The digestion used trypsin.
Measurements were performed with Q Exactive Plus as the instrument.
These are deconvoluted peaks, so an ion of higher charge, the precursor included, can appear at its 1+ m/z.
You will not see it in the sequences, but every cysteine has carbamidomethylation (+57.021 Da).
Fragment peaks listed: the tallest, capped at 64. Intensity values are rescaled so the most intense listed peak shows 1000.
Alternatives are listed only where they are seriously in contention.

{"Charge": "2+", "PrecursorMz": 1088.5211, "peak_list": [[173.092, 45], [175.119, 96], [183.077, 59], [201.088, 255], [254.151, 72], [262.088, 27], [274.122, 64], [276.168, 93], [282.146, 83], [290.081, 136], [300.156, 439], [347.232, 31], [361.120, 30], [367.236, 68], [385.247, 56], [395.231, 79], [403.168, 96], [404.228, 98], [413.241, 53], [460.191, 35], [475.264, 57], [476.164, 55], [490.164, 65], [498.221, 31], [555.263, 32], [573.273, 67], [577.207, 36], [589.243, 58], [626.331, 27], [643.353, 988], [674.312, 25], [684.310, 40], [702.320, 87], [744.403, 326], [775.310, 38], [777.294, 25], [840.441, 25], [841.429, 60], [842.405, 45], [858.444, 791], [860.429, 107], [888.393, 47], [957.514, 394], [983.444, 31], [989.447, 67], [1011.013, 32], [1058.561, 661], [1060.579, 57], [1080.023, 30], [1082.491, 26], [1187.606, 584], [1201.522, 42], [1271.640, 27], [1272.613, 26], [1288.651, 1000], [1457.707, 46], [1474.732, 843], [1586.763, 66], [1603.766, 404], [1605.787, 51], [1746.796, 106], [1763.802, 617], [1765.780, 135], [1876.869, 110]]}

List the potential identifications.
EAVICEWTETVNTPAAQTR (0.99)

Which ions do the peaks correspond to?
a2 (173.092), y1 (175.119), b2-H2O (183.077), b2 (201.088), int. CE-CO (262.088), int. IC (274.122), y2 (276.168), b3-H2O (282.146), int. CE (290.081), b3 (300.156), a4 (385.247), b4-H2O (395.231), int. ICE (403.168), y3 (404.228), b4 (413.241), y4 (475.264), int. CEW (476.164), b5-H2O (555.263), b5 (573.273), int. CEWT (577.207), int. ICEW (589.243), y6-NH3 (626.331), y6 (643.353), b6-H2O (684.310), b6 (702.320), y7 (744.403), y8-H2O (840.441), y8 (858.444), b7 (888.393), y9 (957.514), b8 (989.447), y10 (1058.561), y11 (1187.606), b10-H2O (1201.522), y12 (1288.651), y13-NH3 (1457.707), y13 (1474.732), y14-NH3 (1586.763), y14 (1603.766), y15-NH3 (1746.796), y15 (1763.802)